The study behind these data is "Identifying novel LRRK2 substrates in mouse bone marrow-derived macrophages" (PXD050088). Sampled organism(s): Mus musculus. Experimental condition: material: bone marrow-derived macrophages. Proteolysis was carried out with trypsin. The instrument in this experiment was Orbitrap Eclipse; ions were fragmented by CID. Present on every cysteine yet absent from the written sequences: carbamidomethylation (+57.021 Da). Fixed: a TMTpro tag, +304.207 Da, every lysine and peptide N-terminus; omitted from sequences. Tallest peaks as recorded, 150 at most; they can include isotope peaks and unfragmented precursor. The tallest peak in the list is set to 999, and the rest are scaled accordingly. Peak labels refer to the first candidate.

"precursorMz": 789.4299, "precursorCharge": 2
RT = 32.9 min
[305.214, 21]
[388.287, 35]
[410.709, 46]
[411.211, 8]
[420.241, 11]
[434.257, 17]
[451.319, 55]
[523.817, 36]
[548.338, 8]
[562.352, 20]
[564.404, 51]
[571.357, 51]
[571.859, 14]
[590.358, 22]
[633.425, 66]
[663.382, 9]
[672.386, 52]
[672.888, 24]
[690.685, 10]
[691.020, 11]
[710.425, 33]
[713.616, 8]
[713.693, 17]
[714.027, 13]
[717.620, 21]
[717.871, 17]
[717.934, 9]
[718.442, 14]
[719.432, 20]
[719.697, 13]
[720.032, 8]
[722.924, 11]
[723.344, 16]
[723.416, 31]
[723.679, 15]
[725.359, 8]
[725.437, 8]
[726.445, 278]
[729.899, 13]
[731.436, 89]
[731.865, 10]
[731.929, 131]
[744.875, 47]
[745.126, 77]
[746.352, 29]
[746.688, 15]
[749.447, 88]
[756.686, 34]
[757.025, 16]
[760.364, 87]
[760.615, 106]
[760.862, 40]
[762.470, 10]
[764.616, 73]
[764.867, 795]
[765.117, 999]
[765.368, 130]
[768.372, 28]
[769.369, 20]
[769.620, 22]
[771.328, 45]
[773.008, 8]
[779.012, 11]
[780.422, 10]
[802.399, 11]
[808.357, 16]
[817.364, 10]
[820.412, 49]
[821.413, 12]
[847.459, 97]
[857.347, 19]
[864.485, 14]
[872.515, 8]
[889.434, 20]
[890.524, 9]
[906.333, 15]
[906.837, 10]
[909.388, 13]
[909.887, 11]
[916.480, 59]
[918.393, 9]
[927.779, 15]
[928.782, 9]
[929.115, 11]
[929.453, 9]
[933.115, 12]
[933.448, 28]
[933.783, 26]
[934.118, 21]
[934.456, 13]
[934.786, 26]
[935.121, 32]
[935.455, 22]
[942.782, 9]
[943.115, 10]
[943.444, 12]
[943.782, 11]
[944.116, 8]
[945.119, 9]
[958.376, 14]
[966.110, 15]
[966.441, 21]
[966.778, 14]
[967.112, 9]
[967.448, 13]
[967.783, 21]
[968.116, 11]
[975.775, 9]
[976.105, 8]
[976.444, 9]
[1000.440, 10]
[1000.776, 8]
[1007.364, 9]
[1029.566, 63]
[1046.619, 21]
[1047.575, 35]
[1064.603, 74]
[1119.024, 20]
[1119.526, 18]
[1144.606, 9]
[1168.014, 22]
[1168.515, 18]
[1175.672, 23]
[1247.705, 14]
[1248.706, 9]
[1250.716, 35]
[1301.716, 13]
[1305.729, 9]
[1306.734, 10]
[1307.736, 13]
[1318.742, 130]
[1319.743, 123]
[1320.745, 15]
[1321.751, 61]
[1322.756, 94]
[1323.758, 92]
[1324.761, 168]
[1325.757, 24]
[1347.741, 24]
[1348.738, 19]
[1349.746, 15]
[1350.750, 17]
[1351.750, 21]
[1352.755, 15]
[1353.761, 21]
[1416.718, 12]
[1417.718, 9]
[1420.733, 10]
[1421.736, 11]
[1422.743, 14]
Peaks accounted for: 451.319 y1+ +K, 564.404 y2+ +L, 1144.606 y6+, 434.257 b1+ +E, 590.358 b2+ +R, 847.459 b4+ +QE, 633.425 y3-H3PO4+, 762.470 y4-H3PO4+, 890.524 y5-H3PO4+, 1046.619 y6-H3PO4+, 523.817 y6-H3PO4++, 916.480 b5-H3PO4+, 1029.566 b6-H3PO4+, 780.422 prec-H2O++, 305.214 intact tag
Best candidate: ERQES[Phospho]LK
Confidence: 90%
Not ruled out: none
Mods: phosphorylation on S5; Elemental formula: C52[13C]14H115N14[15N]4O23P; Monoisotopic mass: 1576.8471 Da; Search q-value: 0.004; Protein: Nestin (Nes, Q6P5H2); Organism: Mus musculus; Stretches of unproven order: Q3-E4